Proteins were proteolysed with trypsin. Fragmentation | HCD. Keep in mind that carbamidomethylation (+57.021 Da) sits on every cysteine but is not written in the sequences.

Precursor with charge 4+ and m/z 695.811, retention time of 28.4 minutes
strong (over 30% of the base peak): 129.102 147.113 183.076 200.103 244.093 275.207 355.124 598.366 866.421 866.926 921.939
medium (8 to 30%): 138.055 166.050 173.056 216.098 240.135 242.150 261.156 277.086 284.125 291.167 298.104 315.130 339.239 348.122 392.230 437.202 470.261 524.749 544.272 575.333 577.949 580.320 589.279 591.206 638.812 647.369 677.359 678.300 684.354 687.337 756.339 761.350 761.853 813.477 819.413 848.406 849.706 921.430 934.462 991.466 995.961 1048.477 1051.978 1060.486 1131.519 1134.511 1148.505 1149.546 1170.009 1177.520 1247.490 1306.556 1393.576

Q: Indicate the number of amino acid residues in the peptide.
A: The peptide is 26 residues long.

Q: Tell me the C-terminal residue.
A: K (lysine).

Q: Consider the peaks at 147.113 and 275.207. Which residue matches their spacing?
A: The gap equals 128.094 and corresponds to lysine (K), which has a residue mass of 128.095.

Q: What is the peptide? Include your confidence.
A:
#1 AQDGAAM(ox)EMQPLKSEEGGDGDEKDKK [probable]
#2 AQDGAAMEM(ox)QPLKSEEGGDGDEKDKK [unlikely]

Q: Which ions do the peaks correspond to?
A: 129.102: y1-H2O | 147.113: y1 | 173.056: int DG | 183.076: b2-NH3 | 200.103: b2 | 216.098: int QD-CO | 244.093: int QD | 275.207: y2 | 277.086: int M(ox)E | 298.104: b3-NH3 | 315.130: b3 | 339.239: int PLK | 348.122: int AM(ox)E | 355.124: b4-NH3 | 524.749: y10++ | 577.949: y16+++ | 589.279: y11++ | 647.369: y5 | 684.354: int PLKSEE | 756.339: y20+++ | 761.350: y14++ | 761.853: y14++ M+1 | 819.413: y7 | 866.421: y16++ | 866.926: y16++ M+1 | 921.430: y17-H2O++ | 921.939: y17-NH3++ | 934.462: y8 | 991.466: y9 | 995.961: y18++ | 1048.477: y10 | 1051.978: y19-NH3++ | 1060.486: y19++ | 1177.520: y11 | 1306.556: y12

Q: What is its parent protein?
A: Plasma membrane calcium-transporting ATPase 1 (ATP2B1, P20020), residues 325 to 350.

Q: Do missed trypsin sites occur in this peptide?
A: After K13, K23 and K25; 3 in total.